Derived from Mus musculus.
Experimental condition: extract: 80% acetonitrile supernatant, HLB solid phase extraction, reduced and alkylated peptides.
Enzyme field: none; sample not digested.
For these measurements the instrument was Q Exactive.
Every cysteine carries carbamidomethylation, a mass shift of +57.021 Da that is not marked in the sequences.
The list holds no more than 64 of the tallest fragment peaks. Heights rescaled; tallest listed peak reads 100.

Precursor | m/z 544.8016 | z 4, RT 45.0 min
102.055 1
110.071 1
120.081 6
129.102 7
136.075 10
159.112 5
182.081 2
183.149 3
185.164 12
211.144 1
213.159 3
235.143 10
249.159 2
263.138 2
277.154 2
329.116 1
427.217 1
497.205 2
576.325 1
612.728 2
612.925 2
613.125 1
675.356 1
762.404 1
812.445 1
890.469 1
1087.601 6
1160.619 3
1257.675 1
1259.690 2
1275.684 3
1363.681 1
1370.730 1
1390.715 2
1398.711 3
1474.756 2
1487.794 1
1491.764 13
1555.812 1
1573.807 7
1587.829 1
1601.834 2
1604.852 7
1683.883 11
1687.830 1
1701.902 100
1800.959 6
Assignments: 576.325 -> y4 | 762.404 -> y5 | 890.469 -> y6 | 1275.684 -> y9 | 1390.715 -> y10 | 1491.764 -> y11 | 1604.852 -> y12 | 1701.902 -> y13 | 1800.959 -> y14 | 213.159 -> b2 | 129.102 -> y1-H2O | 1257.675 -> y9-H2O | 1474.756 -> y11-NH3 | 1587.829 -> y12-NH3 | 1683.883 -> y13-H2O | 185.164 -> a2 | 183.149 -> int. PL-CO | 211.144 -> int. PL | 235.143 -> int. YV-CO | 249.159 -> int. IY-CO | 263.138 -> int. YV | 277.154 -> int. IY | 427.217 -> int. PLTD | 102.055 -> immonium E | 136.075 -> immonium Y
Interpretation: VIYVPLTDKEKQWSRWK (near certain)
Theoretical neutral mass: 2175.1841 Da | Mass error: -3.1 ppm | Matched intensity: 80% | Bonds covered: 10 of 16 | From protein: Protein-L-isoaspartate(D-aspartate) O-methyltransferase (Pcmt1, P23506) | Residues: 211-227 | Organism: Mus musculus